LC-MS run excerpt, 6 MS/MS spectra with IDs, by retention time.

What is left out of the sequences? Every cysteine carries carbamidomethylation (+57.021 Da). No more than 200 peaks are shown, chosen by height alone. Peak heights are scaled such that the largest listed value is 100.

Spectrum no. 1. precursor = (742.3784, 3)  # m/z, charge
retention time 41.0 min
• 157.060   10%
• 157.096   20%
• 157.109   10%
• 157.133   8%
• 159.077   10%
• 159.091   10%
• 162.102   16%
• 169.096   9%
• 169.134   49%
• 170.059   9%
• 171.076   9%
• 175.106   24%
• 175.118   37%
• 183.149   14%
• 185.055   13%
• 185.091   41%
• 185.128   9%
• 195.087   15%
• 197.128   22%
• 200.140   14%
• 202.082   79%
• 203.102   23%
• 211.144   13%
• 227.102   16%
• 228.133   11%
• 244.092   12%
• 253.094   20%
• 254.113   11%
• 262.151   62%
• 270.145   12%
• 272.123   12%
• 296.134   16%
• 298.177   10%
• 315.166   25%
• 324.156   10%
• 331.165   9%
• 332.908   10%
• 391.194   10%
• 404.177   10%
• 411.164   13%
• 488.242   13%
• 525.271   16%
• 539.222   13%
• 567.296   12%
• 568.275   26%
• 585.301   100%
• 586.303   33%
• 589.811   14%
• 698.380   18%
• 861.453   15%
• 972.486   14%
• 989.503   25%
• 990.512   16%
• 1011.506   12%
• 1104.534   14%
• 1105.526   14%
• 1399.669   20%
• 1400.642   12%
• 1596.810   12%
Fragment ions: y1 = 175.118 | y2 = 262.151 | y3 = 391.194 | y4 = 488.242 | y5 = 585.301 | y6 = 698.380 | y7 = 861.453 | y8 = 989.503 | y9 = 1104.534 | y12 = 1399.669 | b2 = 203.102 | b4 = 404.177 | y1-H2O = 157.109 | y5-H2O = 567.296 | y5-NH3 = 568.275 | y8-NH3 = 972.486 | b2-H2O = 185.091 | b3-H2O = 272.123 | a2 = 175.106 | internal TG = 159.077 | internal PV-CO = 169.134 | internal LP-CO = 183.149 | internal GH = 195.087 | internal PV = 197.128 | internal NL-CO = 200.140 | internal SN = 202.082 | internal LP = 211.144 | internal PE = 227.102 | internal NL = 228.133 | internal DQ = 244.092 | internal HD = 253.094 | internal TGH = 296.134 | internal PVT = 298.177 | internal SNL = 315.166 | internal PPE = 324.156 | internal TGHD = 411.164 | y5 isotope = 586.303 | y8 isotope = 990.512
Peptide call: TTSNLLPVTGHDQYLPPESR
Confidence in the match: very high
Calculated mass: 2224.1124 Da

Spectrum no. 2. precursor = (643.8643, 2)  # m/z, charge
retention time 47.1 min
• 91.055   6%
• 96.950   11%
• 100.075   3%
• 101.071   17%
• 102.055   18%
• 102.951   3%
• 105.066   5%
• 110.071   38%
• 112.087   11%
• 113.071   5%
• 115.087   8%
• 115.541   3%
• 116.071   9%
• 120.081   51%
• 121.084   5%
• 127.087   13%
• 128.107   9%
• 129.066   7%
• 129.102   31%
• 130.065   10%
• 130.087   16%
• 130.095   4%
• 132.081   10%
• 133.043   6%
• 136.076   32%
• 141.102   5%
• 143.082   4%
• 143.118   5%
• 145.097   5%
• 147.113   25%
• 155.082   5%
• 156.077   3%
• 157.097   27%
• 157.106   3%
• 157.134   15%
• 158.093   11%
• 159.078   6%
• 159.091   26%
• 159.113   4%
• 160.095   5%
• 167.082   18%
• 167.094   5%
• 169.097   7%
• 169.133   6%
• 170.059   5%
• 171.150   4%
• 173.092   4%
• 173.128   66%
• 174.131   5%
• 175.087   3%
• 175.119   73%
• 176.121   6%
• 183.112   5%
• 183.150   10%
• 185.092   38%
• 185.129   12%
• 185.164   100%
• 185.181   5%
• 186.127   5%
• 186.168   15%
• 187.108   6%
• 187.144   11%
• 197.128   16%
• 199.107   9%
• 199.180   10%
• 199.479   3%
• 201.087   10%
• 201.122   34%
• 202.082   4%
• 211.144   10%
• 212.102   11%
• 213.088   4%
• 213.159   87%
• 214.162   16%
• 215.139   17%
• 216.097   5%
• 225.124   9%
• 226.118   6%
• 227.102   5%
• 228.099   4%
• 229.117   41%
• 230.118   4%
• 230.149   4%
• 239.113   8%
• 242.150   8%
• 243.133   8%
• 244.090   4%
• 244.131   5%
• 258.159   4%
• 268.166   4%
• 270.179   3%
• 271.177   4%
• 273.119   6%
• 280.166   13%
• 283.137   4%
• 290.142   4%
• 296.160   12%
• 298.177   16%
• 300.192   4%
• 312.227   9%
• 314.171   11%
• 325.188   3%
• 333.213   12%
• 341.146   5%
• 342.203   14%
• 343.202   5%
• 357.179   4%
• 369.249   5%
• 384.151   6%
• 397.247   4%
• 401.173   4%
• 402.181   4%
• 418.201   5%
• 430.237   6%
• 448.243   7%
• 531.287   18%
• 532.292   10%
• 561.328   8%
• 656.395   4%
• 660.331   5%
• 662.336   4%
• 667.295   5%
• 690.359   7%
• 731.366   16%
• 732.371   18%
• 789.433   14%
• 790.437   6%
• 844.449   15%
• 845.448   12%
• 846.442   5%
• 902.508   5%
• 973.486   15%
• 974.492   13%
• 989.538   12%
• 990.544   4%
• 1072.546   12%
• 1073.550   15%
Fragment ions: y1 = 147.113 | y3 = 333.213 | y4 = 448.243 | y5 = 561.328 | y6 = 690.359 | y7 = 789.433 | y8 = 902.508 | y9 = 989.538 | b2 = 201.122 | b3 = 298.177 | y1-H2O = 129.102 | y1-NH3 = 130.087 | y4-H2O = 430.237 | b2-H2O = 183.112 | b3-H2O = 280.166 | a2 = 173.128 | a3 = 270.179 | immonium E = 102.055 | a2 isotope = 174.131 | y7 isotope = 790.437 | y9 isotope = 990.544
Peptide call: SIPSIVELDSVK
Confidence in the match: very high
Calculated mass: 1285.7129 Da

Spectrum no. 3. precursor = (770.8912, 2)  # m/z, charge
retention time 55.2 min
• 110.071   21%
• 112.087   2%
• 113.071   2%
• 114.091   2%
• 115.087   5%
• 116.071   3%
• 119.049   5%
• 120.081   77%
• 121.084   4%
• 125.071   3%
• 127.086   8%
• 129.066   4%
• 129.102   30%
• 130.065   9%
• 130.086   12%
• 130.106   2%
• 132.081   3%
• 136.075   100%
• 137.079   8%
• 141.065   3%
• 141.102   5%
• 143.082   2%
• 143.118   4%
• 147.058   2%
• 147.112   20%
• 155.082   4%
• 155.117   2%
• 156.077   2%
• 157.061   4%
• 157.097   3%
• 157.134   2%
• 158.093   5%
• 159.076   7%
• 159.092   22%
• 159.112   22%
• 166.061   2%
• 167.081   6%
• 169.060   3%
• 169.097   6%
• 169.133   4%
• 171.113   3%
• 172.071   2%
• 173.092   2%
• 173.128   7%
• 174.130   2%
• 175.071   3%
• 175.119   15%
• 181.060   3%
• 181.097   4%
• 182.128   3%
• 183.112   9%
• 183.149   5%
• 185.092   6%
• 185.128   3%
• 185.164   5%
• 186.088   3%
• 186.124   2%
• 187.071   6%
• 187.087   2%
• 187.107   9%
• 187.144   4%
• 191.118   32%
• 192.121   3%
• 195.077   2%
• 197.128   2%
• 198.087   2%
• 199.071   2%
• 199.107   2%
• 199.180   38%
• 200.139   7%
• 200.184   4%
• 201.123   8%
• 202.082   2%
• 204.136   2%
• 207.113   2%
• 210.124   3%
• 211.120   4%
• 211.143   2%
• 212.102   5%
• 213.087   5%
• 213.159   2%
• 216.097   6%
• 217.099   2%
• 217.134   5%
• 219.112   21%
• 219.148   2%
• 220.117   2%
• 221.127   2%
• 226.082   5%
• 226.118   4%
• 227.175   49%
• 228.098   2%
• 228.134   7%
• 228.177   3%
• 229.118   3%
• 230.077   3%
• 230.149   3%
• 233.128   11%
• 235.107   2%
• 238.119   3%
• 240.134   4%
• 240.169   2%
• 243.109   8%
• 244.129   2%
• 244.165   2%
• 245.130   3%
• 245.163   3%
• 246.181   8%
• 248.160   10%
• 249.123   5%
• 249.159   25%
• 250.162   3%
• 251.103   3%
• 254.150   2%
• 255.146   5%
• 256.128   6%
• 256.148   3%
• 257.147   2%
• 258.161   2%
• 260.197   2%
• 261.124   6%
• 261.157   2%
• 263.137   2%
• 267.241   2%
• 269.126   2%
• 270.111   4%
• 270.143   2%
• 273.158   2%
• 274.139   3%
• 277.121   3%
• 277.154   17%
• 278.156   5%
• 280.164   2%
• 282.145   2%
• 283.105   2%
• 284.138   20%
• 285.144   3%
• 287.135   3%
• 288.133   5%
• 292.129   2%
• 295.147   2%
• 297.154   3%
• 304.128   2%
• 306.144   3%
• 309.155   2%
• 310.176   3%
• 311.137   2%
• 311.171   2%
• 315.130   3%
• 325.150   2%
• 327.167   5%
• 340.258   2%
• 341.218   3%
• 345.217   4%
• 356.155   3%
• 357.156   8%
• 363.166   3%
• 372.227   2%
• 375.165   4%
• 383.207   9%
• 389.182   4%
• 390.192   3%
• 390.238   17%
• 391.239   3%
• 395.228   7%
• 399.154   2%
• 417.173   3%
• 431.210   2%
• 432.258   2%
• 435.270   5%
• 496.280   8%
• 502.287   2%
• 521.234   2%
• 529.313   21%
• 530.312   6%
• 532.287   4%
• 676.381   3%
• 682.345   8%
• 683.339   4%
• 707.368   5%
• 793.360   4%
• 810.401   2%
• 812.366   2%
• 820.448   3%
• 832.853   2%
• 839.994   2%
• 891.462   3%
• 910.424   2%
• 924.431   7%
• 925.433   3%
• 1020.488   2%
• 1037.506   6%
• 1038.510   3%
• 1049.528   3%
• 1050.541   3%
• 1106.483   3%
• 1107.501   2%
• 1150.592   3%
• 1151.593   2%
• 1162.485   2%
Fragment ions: y1 = 147.112 | y2 = 246.181 | y3 = 432.258 | y4 = 529.313 | y5 = 676.381 | y7 = 891.462 | y9 = 1049.528 | b2 = 219.112 | b3 = 306.144 | y1-H2O = 129.102 | y1-NH3 = 130.086 | b3-H2O = 288.133 | b4-H2O = 375.165 | a2 = 191.118 | internal SSV-H2O = 256.128 | internal ASQ-H2O = 269.126 | internal SSV = 274.139 | internal ASQ = 287.135 | internal SQF = 363.166 | internal PWV = 383.207 | internal FPW = 431.210 | immonium F = 120.081 | immonium W = 159.092 | immonium F isotope = 121.084 | y1-H2O isotope = 130.106 | a2 isotope = 192.121 | b2 isotope = 220.117 | y4 isotope = 530.312 | y9 isotope = 1050.541
Peptide call: AFSSVSASQFPWVK
Confidence in the match: high
Calculated mass: 1539.7722 Da

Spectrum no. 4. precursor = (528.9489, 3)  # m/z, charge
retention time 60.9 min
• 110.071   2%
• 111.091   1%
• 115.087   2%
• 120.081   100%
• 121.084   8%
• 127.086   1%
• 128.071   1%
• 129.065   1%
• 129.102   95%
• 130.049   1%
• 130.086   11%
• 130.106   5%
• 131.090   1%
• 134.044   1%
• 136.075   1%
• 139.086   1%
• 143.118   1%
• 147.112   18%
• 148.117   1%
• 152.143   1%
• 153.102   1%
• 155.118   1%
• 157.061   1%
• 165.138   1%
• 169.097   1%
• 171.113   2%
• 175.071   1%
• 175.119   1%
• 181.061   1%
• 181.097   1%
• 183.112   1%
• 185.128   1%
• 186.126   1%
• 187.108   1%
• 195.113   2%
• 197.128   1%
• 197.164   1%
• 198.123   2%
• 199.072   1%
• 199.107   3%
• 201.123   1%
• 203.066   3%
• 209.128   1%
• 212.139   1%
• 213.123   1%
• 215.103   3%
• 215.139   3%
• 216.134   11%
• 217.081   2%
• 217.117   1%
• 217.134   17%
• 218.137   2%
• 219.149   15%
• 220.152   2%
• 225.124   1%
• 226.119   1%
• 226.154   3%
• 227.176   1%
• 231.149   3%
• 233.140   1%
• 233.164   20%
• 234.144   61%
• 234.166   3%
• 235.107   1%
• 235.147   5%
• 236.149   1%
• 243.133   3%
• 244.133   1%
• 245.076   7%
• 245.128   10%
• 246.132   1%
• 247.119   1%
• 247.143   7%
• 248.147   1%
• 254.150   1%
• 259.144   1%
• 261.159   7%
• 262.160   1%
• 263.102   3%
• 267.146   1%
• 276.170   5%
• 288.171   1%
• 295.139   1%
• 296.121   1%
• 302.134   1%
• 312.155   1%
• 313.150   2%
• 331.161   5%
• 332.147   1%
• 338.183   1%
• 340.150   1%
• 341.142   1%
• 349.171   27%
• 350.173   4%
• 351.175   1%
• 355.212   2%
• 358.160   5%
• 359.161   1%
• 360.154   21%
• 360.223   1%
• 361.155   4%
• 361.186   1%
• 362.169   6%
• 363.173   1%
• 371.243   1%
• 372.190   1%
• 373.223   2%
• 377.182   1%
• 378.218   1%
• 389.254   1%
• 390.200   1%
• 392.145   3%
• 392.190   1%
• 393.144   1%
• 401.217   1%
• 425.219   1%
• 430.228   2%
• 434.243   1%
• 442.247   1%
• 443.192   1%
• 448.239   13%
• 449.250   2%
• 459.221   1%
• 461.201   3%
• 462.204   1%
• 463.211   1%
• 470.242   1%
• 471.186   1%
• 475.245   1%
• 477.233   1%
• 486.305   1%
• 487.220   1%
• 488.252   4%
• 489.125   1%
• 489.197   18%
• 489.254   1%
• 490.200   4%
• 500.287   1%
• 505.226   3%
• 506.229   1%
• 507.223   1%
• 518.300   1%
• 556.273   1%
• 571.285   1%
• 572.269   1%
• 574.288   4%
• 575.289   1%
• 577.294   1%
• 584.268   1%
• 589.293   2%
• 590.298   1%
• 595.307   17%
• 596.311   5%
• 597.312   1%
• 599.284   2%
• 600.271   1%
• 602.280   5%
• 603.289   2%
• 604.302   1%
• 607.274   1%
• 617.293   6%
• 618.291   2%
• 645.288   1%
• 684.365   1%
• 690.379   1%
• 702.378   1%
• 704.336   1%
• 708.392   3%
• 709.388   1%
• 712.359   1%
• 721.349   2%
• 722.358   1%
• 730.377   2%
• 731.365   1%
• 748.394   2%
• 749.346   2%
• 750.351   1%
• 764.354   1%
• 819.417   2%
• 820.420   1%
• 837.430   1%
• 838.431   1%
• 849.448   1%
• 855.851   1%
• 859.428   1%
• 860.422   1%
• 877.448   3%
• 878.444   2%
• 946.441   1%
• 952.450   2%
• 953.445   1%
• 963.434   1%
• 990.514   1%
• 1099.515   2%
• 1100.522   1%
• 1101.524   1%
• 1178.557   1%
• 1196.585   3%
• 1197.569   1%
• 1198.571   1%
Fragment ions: y1 = 147.112 | y2 = 234.144 | y3 = 349.171 | y4 = 448.239 | y5 = 595.307 | y6 = 708.392 | y7 = 837.430 | y8 = 952.450 | y9 = 1099.515 | y10 = 1196.585 | b2 = 261.159 | b3 = 389.254 | b4 = 486.305 | b6 = 748.394 | b7 = 877.448 | y1-H2O = 129.102 | y1-NH3 = 130.086 | y2-H2O = 216.134 | y2-NH3 = 217.117 | y3-H2O = 331.161 | y3-NH3 = 332.147 | y4-H2O = 430.228 | y5-H2O = 577.294 | y6-H2O = 690.379 | y7-H2O = 819.417 | y10-H2O = 1178.557 | b3-H2O = 371.243 | b3-H2O²⁺ = 186.126 | b6-NH3 = 731.365 | b7-H2O = 859.428 | b7-NH3 = 860.422 | a2 = 233.164 | a7 = 849.448 | internal DS-CO = 175.071 | internal VD-CO = 187.108 | internal DS = 203.066 | internal VD = 215.103 | internal EL-CO = 215.139 | internal DE-CO = 217.081 | internal PF-CO = 217.134 | internal FV-CO = 219.149 | internal EL-H2O = 225.124 | internal KP = 226.154 | internal FD-CO = 235.107 | internal EL = 243.133 | internal DE = 245.076 | internal PF = 245.128 | internal FV = 247.143 | internal FD = 263.102 | internal FK = 276.170 | internal VDS = 302.134 | internal DEL-H2O = 340.150 | internal DEL = 358.160 | internal PFD = 360.154 | internal FVD = 362.169 | internal ELF-H2O = 372.190 | internal FKP = 373.223 | internal ELF = 390.200 | internal FDE = 392.145 | internal KPFD = 488.252 | internal PFDE = 489.197 | internal FDEL = 505.226 | internal PFDEL = 602.280 | internal PFDELF = 749.346 | immonium F = 120.081 | immonium F isotope = 121.084 | y1-H2O isotope = 130.106 | y1-NH3 isotope = 131.090 | y1 isotope = 148.117 | internal PF-CO isotope = 218.137 | internal FV-CO isotope = 220.152 | a2 isotope = 234.166 | y2 isotope = 235.147 | y2 2nd isotope = 236.149 | internal PF isotope = 246.132 | internal FV isotope = 248.147 | b2 isotope = 262.160 | y3 isotope = 350.173 | y3 2nd isotope = 351.175 | internal DEL isotope = 359.161 | internal PFD isotope = 361.155 | internal FVD isotope = 363.173 | internal KPFD isotope = 489.254 | internal PFDE isotope = 490.200 | internal FDEL isotope = 506.229 | y5 isotope = 596.311 | y5 2nd isotope = 597.312 | internal PFDELF isotope = 750.351 | y7-H2O isotope = 820.420 | y7 isotope = 838.431 | b7 isotope = 878.444 | y8 isotope = 953.445 | y9 isotope = 1100.522 | y9 2nd isotope = 1101.524
Peptide call: LFKPFDELFVDSK
Confidence in the match: very high
Calculated mass: 1583.8235 Da

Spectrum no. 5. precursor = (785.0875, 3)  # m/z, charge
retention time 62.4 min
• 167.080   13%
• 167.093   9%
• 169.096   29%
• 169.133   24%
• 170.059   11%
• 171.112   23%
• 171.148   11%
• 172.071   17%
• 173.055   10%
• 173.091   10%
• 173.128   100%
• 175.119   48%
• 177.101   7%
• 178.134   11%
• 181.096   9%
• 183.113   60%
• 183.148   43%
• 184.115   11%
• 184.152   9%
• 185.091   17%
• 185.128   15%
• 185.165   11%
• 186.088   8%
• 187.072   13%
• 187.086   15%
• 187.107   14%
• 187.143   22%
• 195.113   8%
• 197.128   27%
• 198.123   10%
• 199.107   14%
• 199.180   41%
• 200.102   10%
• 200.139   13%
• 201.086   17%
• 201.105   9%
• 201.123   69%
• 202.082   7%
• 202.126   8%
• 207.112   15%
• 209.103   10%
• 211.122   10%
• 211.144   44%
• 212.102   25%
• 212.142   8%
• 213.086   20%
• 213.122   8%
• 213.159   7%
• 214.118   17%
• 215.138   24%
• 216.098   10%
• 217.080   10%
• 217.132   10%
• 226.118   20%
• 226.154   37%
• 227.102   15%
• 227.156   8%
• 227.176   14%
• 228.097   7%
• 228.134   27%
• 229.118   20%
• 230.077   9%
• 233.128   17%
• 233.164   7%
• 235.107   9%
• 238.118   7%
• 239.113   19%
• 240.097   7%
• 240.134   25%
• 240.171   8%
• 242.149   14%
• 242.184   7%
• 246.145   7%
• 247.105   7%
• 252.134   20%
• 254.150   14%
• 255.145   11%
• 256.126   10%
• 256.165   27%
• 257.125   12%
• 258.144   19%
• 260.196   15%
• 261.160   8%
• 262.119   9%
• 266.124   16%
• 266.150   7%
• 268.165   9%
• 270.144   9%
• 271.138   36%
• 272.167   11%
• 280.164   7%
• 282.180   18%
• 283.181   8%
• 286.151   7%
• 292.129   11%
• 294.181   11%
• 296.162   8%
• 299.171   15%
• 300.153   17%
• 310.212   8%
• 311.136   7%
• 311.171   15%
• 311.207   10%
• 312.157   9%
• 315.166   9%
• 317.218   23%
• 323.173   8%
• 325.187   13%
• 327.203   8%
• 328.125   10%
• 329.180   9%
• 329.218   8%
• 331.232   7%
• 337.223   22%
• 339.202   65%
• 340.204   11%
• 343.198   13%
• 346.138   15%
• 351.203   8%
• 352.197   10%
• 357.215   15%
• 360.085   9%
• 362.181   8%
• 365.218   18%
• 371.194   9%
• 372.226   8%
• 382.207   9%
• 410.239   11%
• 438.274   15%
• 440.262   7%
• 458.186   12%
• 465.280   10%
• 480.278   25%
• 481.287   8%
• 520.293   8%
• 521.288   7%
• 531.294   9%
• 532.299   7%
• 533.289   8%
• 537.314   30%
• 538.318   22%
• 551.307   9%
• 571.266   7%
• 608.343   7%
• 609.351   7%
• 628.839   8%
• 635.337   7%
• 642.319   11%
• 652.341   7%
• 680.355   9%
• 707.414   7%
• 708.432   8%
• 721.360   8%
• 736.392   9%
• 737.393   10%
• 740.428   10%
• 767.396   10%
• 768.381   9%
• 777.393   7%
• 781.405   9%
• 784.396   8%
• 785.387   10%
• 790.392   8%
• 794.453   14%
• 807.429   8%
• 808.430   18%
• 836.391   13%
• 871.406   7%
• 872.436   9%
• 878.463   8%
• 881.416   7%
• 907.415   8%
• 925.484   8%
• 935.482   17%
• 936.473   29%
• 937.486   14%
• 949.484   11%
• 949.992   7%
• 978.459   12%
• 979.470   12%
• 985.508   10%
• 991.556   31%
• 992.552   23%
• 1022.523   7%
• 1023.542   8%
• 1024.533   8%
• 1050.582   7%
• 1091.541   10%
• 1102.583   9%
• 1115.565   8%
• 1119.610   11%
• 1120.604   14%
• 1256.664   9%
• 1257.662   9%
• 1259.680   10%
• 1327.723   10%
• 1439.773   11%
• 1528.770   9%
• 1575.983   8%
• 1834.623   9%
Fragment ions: y2 = 260.196 | y3 = 317.218 | y4 = 480.278 | y5 = 608.343 | y6 = 736.392 | y7 = 807.429 | y9 = 991.556 | y10 = 1119.610 | y11 = 1256.664 | y11²⁺ = 628.839 | y12 = 1327.723 | y16²⁺ = 878.463 | y18²⁺ = 949.484 | b3 = 256.165 | b4 = 357.215 | y2-H2O = 242.184 | y5-NH3²⁺ = 296.162 | y10-NH3 = 1102.583 | b4-H2O = 339.202 | b5-H2O = 438.274 | a4 = 329.218 | b4-H2O isotope = 340.204 | y18²⁺ isotope = 949.992 | y9 isotope = 992.552 | y10 isotope = 1120.604 | y11 isotope = 1257.662
Peptide call: GVVTVAALDAEAHQALAQQYGIK
Confidence in the match: high
Calculated mass: 2352.2438 Da

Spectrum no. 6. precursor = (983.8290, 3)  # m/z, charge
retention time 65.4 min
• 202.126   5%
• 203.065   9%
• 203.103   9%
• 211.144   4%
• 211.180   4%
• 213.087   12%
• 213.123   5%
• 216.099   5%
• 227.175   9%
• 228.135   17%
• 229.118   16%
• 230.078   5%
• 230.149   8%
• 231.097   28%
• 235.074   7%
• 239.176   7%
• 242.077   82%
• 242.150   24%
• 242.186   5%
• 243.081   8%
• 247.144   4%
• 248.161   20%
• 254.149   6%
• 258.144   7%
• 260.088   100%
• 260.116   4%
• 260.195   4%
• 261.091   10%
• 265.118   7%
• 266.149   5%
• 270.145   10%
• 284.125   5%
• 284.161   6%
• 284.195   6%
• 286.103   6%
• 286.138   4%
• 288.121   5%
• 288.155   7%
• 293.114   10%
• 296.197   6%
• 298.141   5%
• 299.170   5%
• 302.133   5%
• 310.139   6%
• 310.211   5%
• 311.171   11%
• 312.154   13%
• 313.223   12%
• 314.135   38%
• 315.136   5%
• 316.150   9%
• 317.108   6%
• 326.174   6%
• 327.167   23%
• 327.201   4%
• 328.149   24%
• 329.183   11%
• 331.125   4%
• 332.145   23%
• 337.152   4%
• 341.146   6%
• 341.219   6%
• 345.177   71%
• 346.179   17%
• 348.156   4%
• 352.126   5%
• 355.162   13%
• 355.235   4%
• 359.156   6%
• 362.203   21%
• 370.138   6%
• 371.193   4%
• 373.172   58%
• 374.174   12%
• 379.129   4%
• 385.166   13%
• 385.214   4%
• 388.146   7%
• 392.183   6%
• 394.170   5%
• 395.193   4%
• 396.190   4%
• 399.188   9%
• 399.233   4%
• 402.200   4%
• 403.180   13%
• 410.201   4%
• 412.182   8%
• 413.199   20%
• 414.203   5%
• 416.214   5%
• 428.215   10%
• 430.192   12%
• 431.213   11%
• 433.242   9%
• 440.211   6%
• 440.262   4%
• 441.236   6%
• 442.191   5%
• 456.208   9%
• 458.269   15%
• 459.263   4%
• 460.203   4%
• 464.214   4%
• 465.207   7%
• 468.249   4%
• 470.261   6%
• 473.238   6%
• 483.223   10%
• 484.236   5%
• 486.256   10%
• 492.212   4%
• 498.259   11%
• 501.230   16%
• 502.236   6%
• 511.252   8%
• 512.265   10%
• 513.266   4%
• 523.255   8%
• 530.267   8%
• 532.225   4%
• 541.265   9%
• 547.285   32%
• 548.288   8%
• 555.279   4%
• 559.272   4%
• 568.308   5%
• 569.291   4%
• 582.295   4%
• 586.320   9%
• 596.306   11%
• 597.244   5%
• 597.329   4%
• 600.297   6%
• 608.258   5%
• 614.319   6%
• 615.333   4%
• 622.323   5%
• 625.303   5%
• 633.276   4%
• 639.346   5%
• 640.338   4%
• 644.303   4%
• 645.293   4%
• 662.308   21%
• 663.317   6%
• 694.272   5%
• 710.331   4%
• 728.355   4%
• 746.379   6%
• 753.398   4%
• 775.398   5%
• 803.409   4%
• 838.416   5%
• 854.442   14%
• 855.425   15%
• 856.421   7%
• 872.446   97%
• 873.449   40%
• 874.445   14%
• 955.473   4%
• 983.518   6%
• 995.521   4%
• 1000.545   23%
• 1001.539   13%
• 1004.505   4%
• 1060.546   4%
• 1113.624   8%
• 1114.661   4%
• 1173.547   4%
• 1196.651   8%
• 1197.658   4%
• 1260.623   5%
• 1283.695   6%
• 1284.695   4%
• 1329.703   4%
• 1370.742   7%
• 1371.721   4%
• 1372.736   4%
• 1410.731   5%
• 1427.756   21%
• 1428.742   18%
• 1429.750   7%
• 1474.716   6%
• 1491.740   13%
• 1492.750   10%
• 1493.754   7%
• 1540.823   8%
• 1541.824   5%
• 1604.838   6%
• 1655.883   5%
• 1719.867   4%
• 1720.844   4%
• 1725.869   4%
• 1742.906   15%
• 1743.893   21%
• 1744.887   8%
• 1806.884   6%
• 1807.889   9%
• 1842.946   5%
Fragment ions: y2 = 248.161 | y3 = 362.203 | y4 = 433.242 | y5 = 547.285 | y6 = 662.308 | y7 = 775.398 | y8 = 872.446 | y9 = 1000.545 | y10 = 1113.624 | y14 = 1491.740 | y14²⁺ = 746.379 | y15 = 1604.838 | y16 = 1719.867 | y17 = 1806.884 | b3 = 260.088 | b4 = 373.172 | b5 = 486.256 | b7 = 614.319 | y2-H2O = 230.149 | y3-NH3 = 345.177 | y4-NH3 = 416.214 | y6-H2O = 644.303 | y6-NH3 = 645.293 | y8-H2O = 854.442 | y8-NH3 = 855.425 | y8-NH3²⁺ = 428.215 | y11-NH3²⁺ = 622.323 | y12-CH4SO = 1283.695 | y12-H2O = 1329.703 | y14-CH4SO = 1427.756 | y14-NH3 = 1474.716 | b3-H2O = 242.077 | b4-H2O = 355.162 | b5-H2O = 468.249 | b7-H2O = 596.306 | a7 = 586.320 | internal SD = 203.065 | internal TE-CO = 203.103 | internal PI = 211.144 | internal TE-H2O = 213.087 | internal NT = 216.099 | internal IL = 227.175 | internal GAV = 228.135 | internal DI = 229.118 | internal DN = 230.078 | internal TE = 231.097 | internal SM(ox) = 235.074 | internal LGA = 242.150 | internal IK = 242.186 | internal IGS = 258.144 | internal TVS-H2O = 270.145 | internal VSD-H2O = 284.125 | internal ILG = 284.195 | internal DIG = 286.138 | internal TVS = 288.155 | internal SDI-H2O = 298.141 | internal VSD = 302.133 | internal TET-H2O = 314.135 | internal SDI = 316.150 | internal PID = 326.174 | internal GAVT = 329.183 | internal TET = 332.145 | internal LGAV = 341.219 | internal SM(ox)I = 348.156 | internal ILGA = 355.235 | internal GSSM(ox) = 379.129 | internal TVSD = 403.180 | internal VTET = 431.213 | internal PIDN = 440.211 | internal PIDNA = 511.252 | b3-H2O isotope = 243.081 | b3 isotope = 261.091 | internal TET-H2O isotope = 315.136 | y3-NH3 isotope = 346.179 | b4 isotope = 374.174 | y5 isotope = 548.288 | y6 isotope = 663.317 | y8 isotope = 873.449 | y8 2nd isotope = 874.445 | y12-CH4SO isotope = 1284.695 | y14 isotope = 1492.750 | y14 2nd isotope = 1493.754 | y17 isotope = 1807.889
Peptide call: GSDILGAVTETVSDIGSSM(ox)IKPIDNANTK
Confidence in the match: very high
Calculated mass: 2948.4648 Da

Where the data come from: Peptides were produced with trypsin as the protease. Note that fragmentation was by HCD.